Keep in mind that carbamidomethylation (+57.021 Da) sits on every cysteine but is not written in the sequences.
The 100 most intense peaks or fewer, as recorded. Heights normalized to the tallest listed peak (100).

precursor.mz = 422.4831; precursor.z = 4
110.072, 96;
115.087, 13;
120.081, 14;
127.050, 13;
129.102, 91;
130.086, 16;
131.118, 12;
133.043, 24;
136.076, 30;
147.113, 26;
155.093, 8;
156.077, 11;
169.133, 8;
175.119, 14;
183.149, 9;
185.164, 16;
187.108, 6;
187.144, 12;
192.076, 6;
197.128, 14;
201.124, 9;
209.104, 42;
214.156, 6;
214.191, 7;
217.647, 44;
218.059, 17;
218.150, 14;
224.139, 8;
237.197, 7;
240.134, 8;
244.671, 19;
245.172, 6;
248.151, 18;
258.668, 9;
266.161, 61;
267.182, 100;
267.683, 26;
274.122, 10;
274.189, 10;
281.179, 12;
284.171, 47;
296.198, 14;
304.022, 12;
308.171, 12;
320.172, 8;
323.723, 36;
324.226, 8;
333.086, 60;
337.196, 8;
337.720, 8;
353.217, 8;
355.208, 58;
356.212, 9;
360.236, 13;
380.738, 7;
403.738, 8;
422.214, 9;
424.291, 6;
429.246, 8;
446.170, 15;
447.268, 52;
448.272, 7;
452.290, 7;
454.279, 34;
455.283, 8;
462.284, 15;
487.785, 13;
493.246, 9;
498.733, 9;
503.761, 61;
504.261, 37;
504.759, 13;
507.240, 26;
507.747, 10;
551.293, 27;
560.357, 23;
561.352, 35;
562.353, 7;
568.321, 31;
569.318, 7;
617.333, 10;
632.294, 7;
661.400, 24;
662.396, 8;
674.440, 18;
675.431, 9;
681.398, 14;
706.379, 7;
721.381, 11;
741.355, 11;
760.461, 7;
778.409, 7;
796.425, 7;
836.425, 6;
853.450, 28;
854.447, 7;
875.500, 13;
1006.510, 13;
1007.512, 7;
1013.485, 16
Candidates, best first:
1. HKPVVICGDLNVAHK [0.99]
Modifications: only the fixed ones
Chemical formula: C74H123N23O20S
Calculated monoisotopic mass: 1685.9035 Da
Error: -0.1 ppm
Explained intensity: 60%
Bonds covered: 12 of 14
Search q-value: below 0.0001
Protein: Exodeoxyribonuclease (lexA, A0AAI8MM40)
Organism: Helicobacter cinaedi
Interpreted peaks:
ion	m/z
y1	147.113
y2	284.171
y3	355.208
y4	454.279
y5	568.321
y6	681.398
y7	796.425
y8	853.450
y9	1013.485
y9^2+	507.240
b2	266.161
b4	462.284
b5	561.352
b5^2+	281.179
b6	674.440
b6^2+	337.720
b9	1006.510
b9^2+	503.761
b11^2+	617.333
y1-18	129.102
y1-17	130.086
y3-18	337.196
y5-17	551.293
y7-18	778.409
y8-17	836.425
y9-17^2+	498.733
b2-18	248.151
int PV-28	169.133
int PV	197.128
int AH	209.104
int CG	218.059
int IC	274.122
int PVV	296.198
int VAH	308.171
int CGD	333.086
int NVAH	422.214
int KPVV	424.291
int ICGD	446.170
Imm-H	110.072
Imm-C(cam)	133.043
y3 M+1	356.212
y4 M+1	455.283
b9^2+ M+1	504.261
b9^2+ M+2	504.759
y9^2+ M+1	507.747
b5 M+1	562.353
y8 M+1	854.447
b9 M+1	1007.512

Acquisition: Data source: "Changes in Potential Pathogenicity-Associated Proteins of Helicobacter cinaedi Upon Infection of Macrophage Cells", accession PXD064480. The specimen is from Helicobacter cinaedi CCUG 18818 = ATCC BAA-847. Sample conditions: strain: ATCC BAA-847. The peptides come from proteins digested with trypsin. Spectrometer: Q Exactive HF.